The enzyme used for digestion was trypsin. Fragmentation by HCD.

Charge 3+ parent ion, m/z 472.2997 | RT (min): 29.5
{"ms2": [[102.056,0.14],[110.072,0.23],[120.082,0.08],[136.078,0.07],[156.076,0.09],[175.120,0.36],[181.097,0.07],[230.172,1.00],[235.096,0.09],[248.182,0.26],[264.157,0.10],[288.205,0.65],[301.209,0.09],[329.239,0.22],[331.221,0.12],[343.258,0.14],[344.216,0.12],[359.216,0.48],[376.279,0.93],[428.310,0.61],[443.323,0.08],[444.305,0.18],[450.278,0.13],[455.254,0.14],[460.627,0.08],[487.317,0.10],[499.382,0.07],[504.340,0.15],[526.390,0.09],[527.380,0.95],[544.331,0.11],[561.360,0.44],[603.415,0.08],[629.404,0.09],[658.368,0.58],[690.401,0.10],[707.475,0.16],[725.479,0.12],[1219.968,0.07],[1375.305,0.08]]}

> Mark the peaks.
- y1 +K[+229.1629], 376.28
- y2 +Q, 504.34
- y3 +G, 561.36
- y4 +E, 690.40
- b1 +[+229.1629]-V, 329.24
- b2 +V, 428.31
- b3 +V, 527.38
- b5 +PT, 725.48
- y2-NH3, 487.32
- y3-NH3, 544.33
- b5-H2O, 707.48
- a3, 499.38
- imm E, 102.06
- tag ion, 230.17

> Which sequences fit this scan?
[+229.1629]-VVVPTEGQK[+229.1629] 99%

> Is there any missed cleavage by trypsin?
No.